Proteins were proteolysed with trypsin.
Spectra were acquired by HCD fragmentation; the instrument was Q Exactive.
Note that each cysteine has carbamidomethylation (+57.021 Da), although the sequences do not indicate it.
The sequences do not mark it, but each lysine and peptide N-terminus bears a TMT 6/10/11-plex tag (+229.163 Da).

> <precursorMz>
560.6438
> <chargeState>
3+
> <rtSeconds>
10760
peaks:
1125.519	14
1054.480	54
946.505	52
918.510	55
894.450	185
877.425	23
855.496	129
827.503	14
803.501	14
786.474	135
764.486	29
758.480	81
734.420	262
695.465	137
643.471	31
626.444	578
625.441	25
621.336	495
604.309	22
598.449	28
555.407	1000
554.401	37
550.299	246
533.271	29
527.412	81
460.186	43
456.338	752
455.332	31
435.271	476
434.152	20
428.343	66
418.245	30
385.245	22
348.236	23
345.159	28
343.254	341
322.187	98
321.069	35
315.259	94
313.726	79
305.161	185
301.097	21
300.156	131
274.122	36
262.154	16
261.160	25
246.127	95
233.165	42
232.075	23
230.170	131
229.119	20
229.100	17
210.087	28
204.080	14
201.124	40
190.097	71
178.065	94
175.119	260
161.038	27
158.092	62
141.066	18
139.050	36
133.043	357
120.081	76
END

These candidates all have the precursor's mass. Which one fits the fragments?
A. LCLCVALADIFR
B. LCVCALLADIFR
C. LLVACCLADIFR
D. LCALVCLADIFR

The answer is C, LLVACCLADIFR.

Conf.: 0.99
What each peak is: 175.119 [y1 +R], 322.187 [y2 +F], 435.271 [y3 +I], 550.299 [y4 +D], 621.336 [y5 +A], 734.420 [y6 +L], 894.450 [y7 +C], 1054.480 [y8 +C], 1125.519 [y9 +A], 343.254 [b1 +L], 456.338 [b2 +L], 555.407 [b3 +V], 626.444 [b4 +A], 786.474 [b5 +C], 946.505 [b6 +C], 158.092 [y1-NH3], 305.161 [y2-NH3], 418.245 [y3-NH3], 533.271 [y4-NH3], 604.309 [y5-NH3], 877.425 [y7-NH3], 315.259 [a1], 428.343 [a2], 527.412 [a3], 598.449 [a4], 758.480 [a5], 918.510 [a6], 201.124 [int. DI-CO], 204.080 [int. AC-CO], 229.119 [int. DI], 232.075 [int. AC], 233.165 [int. IF-CO], 246.127 [int. CL-CO], 261.160 [int. IF], 274.122 [int. CL], 300.156 [int. LAD], 321.069 [int. CC], 345.159 [int. CLA], 434.152 [int. CCL], 460.186 [int. CLAD], 120.081 [imm F], 133.043 [imm C(cam)], 230.170 [cleaved tag]